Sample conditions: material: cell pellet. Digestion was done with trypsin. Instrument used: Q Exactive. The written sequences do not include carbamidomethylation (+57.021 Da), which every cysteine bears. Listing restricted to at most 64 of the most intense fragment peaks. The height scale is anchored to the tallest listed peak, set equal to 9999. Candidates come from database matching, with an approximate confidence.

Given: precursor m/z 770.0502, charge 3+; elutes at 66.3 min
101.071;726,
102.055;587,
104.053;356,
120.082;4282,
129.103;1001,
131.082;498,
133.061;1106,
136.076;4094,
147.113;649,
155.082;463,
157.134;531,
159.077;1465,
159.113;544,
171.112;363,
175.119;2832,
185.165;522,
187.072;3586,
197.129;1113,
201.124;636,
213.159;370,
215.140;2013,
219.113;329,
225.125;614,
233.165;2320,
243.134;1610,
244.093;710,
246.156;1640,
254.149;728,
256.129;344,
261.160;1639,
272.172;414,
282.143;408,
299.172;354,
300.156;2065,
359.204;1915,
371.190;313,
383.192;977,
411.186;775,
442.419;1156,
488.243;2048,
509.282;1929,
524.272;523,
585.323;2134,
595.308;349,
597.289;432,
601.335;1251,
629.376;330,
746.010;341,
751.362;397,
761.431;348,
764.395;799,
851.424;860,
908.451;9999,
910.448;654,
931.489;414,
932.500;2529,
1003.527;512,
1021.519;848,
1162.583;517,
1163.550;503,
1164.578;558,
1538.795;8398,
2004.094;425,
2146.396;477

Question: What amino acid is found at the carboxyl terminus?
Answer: The residue is arginine (R).

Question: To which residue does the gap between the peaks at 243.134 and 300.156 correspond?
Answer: The spacing of 57.022 matches glycine (G), whose residue mass is 57.021.

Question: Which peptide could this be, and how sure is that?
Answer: ELGEIASSVSADQLGSYLESPR
Assignment confidence: 0.99

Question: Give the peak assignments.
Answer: y8 908.451 | Imm-Y 136.076 | internal GE 187.072 | y1 175.119 | b3 300.156 | y4 488.243 | a2 215.140 | y3 359.204 | b2 243.134 | internal AS 159.077 | y5 601.335 | y7 851.424 | y6 764.395 | b4-H2O 411.186 | Imm-Q 101.071 | internal DQ 244.093 | b2-H2O 225.125 | a1 102.055 | b5-H2O 524.272 | y9-H2O 1003.527 | internal AS-CO 131.082 | y2 272.172 | b3-H2O 282.143 | internal LG 171.112 | internal QLG 299.172 | b6-H2O 595.308 | internal GEIA 371.190

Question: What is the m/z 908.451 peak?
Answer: m/z 908.451: y8, the last 8 residues (GSYLESPR), charge 1+.

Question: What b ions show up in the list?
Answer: b2 and b3.